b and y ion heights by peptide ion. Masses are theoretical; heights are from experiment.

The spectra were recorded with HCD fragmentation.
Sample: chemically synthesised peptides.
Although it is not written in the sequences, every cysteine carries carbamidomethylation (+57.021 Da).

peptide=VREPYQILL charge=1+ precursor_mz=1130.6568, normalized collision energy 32
1) 256.177:0.531 "b2"
2) 385.219:1.000 "b3"
3) 645.336:0.648 "b5"
4) 999.562:0.596 "b8"

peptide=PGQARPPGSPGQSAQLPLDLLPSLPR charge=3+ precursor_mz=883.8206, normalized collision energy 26
1) 175.119:0.022 "y1"
2) 272.172:0.051 "y2"
3) 283.140:0.020 "b3"
4) 354.177:0.009 "b4"
5) 385.256:0.010 "y3"
6) 424.722:0.012 "b9++"
7) 472.288:0.011 "y4"
8) 510.278:0.040 "b5"
9) 560.840:0.174 "y10++"
10) 565.789:0.070 "b12++"
11) 569.341:0.381 "y5"
12) 607.331:0.027 "b6"
13) 609.305:0.094 "b13++"
14) 617.382:0.069 "y11++"
15) 644.823:0.134 "b14++"
16) 682.425:0.097 "y6"
17) 708.853:0.640 "b15++"
18) 765.395:1.000 "b16++"
19) 795.509:0.137 "y7"
20) 813.921:0.025 "b17++"
21) 848.437:0.065 "b9"
22) 870.463:0.066 "b18++"
23) 901.512:0.039 "y17++"
24) 910.536:0.097 "y8"
25) 927.977:0.172 "b19++"
26) 984.518:0.085 "b20++"
27) 1022.065:0.022 "y20++"
28) 1023.620:0.051 "y9"
29) 1041.061:0.109 "b21++"
30) 1120.672:0.838 "y10"
31) 1130.570:0.037 "b12"
32) 1189.645:0.024 "b24++"
33) 1233.757:0.094 "y11"
34) 1276.701:0.063 "y25++"
35) 1288.639:0.047 "b14"
36) 1361.815:0.049 "y12"
37) 1416.698:0.034 "b15"
38) 1432.852:0.017 "y13"
39) 1529.782:0.089 "b16"

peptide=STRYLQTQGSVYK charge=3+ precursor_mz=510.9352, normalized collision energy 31
1) 147.113:0.260 "y1"
2) 189.087:0.057 "b2"
3) 254.629:0.034 "b4++"
4) 277.153:0.032 "y5++"
5) 310.176:0.475 "y2"
6) 311.171:0.146 "b5++"
7) 341.182:0.026 "y6++"
8) 345.188:0.182 "b3"
9) 375.201:0.106 "b6++"
10) 391.706:0.048 "y7++"
11) 409.245:0.085 "y3"
12) 425.725:0.111 "b7++"
13) 496.277:0.128 "y4"
14) 508.251:0.339 "b4"
15) 553.298:1.000 "y5"
16) 593.809:0.033 "y10++"
17) 621.336:0.729 "b5"
18) 671.859:0.053 "y11++"
19) 681.357:0.354 "y6"
20) 722.383:0.072 "y12++"
21) 749.394:0.503 "b6"
22) 782.404:0.594 "y7"
23) 850.442:0.090 "b7"
24) 910.463:0.042 "y8"

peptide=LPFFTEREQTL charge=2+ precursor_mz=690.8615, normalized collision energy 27
1) 211.144:0.206 "b2"
2) 233.150:0.199 "y2"
3) 358.213:0.130 "b3"
4) 625.314:0.307 "b10++"
5) 634.320:1.000 "y10++"
6) 775.394:0.104 "y6"
7) 876.442:0.354 "y7"
8) 1023.511:0.458 "y8"
9) 1148.573:0.158 "b9"
10) 1170.579:0.442 "y9"

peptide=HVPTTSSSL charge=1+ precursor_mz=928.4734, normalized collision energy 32
1) 237.135:0.285 "b2"
2) 306.166:0.036 "y3"
3) 435.235:0.016 "b4"
4) 494.246:0.081 "y5"
5) 536.283:0.020 "b5"
6) 595.293:0.022 "y6"
7) 692.346:1.000 "y7"
8) 710.347:0.019 "b7"
9) 791.415:0.062 "y8"

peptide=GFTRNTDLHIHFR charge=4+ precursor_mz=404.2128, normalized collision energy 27
1) 175.119:0.060 "y1"
2) 205.097:0.064 "b2"
3) 230.127:0.063 "y3++"
4) 237.135:0.004 "y5+++"
5) 274.829:0.032 "y6+++"
6) 286.669:0.047 "y4++"
7) 322.187:0.087 "y2"
8) 346.854:0.007 "y8+++"
9) 355.198:0.258 "y5++"
10) 411.740:0.414 "y6++"
11) 436.902:0.052 "y10+++"
12) 459.246:0.391 "y3"
13) 462.246:0.019 "b4"
14) 469.254:0.099 "y7++"
15) 470.585:1.000 "y11+++"
16) 519.608:0.028 "y12+++"
17) 519.778:0.017 "y8++"
18) 572.330:0.365 "y4"
19) 576.289:0.023 "b5"
20) 576.799:0.025 "y9++"
21) 709.389:0.064 "y5"
22) 792.363:0.005 "b7"

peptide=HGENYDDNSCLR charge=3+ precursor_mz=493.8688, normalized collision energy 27
1) 175.119:0.160 "y1"
2) 195.088:0.079 "b2"
3) 224.620:0.015 "y3++"
4) 268.136:0.035 "y4++"
5) 288.203:0.200 "y2"
6) 301.122:0.042 "b5++"
7) 324.130:0.081 "b3"
8) 325.158:0.020 "y5++"
9) 358.635:0.035 "b6++"
10) 382.671:0.010 "y6++"
11) 416.149:0.007 "b7++"
12) 438.173:1.000 "b4"
13) 448.234:0.327 "y3"
14) 516.686:0.043 "b9++"
15) 535.266:0.501 "y4"
16) 601.237:0.469 "b5"
17) 649.309:0.320 "y5"
18) 716.263:0.188 "b6"
19) 764.336:0.383 "y6"
20) 831.290:0.187 "b7"
21) 879.362:0.157 "y7"
22) 945.333:0.047 "b8"

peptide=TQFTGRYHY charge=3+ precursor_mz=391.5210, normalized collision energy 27
1) 182.081:0.225 "y1"
2) 230.114:0.207 "b2"
3) 319.140:0.079 "y2"
4) 348.167:0.105 "y5++"
5) 377.182:0.017 "b3"
6) 398.690:0.266 "y6++"
7) 472.225:1.000 "y7++"
8) 478.230:0.010 "b4"
9) 482.203:0.017 "y3"
10) 496.241:0.011 "b8++"
11) 536.254:0.116 "y8++"
12) 638.305:0.014 "y4"
13) 691.352:0.010 "b6"
14) 695.326:0.300 "y5"
15) 796.374:0.399 "y6"
16) 854.416:0.013 "b7"
17) 943.442:0.037 "y7"

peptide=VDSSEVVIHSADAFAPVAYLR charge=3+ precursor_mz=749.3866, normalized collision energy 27
1) 175.119:0.029 "y1"
2) 215.103:0.254 "b2"
3) 288.203:0.015 "y2"
4) 302.135:0.052 "b3"
5) 359.716:0.480 "y6++"
6) 389.167:0.007 "b4"
7) 395.235:0.082 "y7++"
8) 451.266:0.044 "y3"
9) 518.209:0.064 "b5"
10) 522.303:0.143 "y4"
11) 527.264:0.015 "b10++"
12) 617.278:0.050 "b6"
13) 620.296:0.109 "b12++"
14) 621.372:0.069 "y5"
15) 655.815:0.105 "b13++"
16) 709.365:0.089 "y13++"
17) 716.346:0.034 "b7"
18) 718.425:1.000 "y6"
19) 729.349:0.023 "b14++"
20) 764.868:0.024 "b15++"
21) 765.907:0.056 "y14++"
22) 789.462:0.250 "y7"
23) 813.394:0.021 "b16++"
24) 815.441:0.078 "y15++"
25) 864.975:0.102 "y16++"
26) 929.497:0.070 "y17++"
27) 936.530:0.111 "y8"
28) 966.489:0.032 "b9"
29) 973.013:0.076 "y18++"
30) 1007.567:0.069 "y9"
31) 1016.529:0.224 "y19++"
32) 1074.042:0.123 "y20++"
33) 1122.594:0.050 "y10"
34) 1124.558:0.021 "b11"
35) 1193.631:0.026 "y11"
36) 1239.585:0.025 "b12"
37) 1280.663:0.057 "y12"
38) 1310.622:0.103 "b13"
39) 1417.722:0.036 "y13"
40) 1457.691:0.029 "b14"
41) 1528.728:0.057 "b15"

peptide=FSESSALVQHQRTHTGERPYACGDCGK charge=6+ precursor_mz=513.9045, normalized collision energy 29
1) 147.113:0.239 "y1"
2) 204.134:0.202 "y2"
3) 235.108:0.473 "b2"
4) 240.100:0.048 "y4++"
5) 348.626:0.054 "y6++"
6) 364.165:0.902 "y3"
7) 451.182:0.175 "b4"
8) 479.192:0.136 "y4"
9) 536.213:0.366 "y5"
10) 538.214:0.176 "b5"
11) 607.794:0.112 "b11++"
12) 609.251:0.282 "b6"
13) 664.964:0.492 "y17+++"
14) 685.285:0.159 "y12++"
15) 710.650:1.000 "y18+++"
16) 717.023:0.112 "b19+++"
17) 735.809:0.246 "y13++"
18) 753.336:0.737 "y19+++"
19) 771.377:0.149 "b20+++"
20) 786.359:0.309 "y20+++"

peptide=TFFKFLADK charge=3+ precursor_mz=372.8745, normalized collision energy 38
1) 147.113:0.818 "y1"
2) 249.123:0.102 "b2"
3) 262.140:1.000 "y2"
4) 333.177:0.991 "y3"
5) 361.216:0.019 "y6++"
6) 446.261:0.447 "y4"
7) 593.329:0.481 "y5"
8) 671.355:0.017 "b5"
9) 721.424:0.152 "y6"
10) 868.493:0.011 "y7"

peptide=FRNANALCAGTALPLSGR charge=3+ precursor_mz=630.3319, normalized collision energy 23
1) 175.119:0.017 "y1"
2) 232.140:0.032 "y2"
3) 265.158:0.191 "y5++"
4) 319.172:0.034 "y3"
5) 321.700:0.052 "y6++"
6) 337.672:0.033 "b6++"
7) 394.214:0.049 "b7++"
8) 432.257:0.022 "y4"
9) 471.772:0.013 "y10++"
10) 474.229:0.069 "b8++"
11) 489.257:0.019 "b4"
12) 509.748:0.062 "b9++"
13) 529.309:1.000 "y5"
14) 538.259:0.055 "b10++"
15) 551.787:0.050 "y11++"
16) 588.783:0.140 "b11++"
17) 603.300:0.043 "b5"
18) 608.329:0.067 "y12++"
19) 642.393:0.368 "y6"
20) 674.337:0.185 "b6"
21) 680.843:0.099 "b13++"
22) 713.430:0.226 "y7"
23) 729.370:0.021 "b14++"
24) 785.912:0.021 "b15++"
25) 787.421:0.231 "b7"
26) 871.500:0.241 "y9"
27) 942.537:0.119 "y10"
28) 947.452:0.092 "b8"
29) 1018.489:0.064 "b9"
30) 1075.510:0.047 "b10"
31) 1102.567:0.068 "y11"
32) 1247.595:0.036 "b12"
33) 1360.679:0.043 "b13"

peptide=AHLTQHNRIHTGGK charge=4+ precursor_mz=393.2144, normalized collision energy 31
1) 147.113:0.245 "y1"
2) 204.134:0.200 "y2"
3) 209.103:1.000 "b2"
4) 261.156:0.275 "y3"
5) 322.187:0.132 "b3"
6) 362.203:0.303 "y4"
7) 441.749:0.311 "y8++"
8) 454.585:0.245 "y12+++"
9) 500.271:0.208 "y13+++"
10) 510.278:0.440 "y9++"
11) 574.308:0.151 "y10++"
12) 624.831:0.343 "y11++"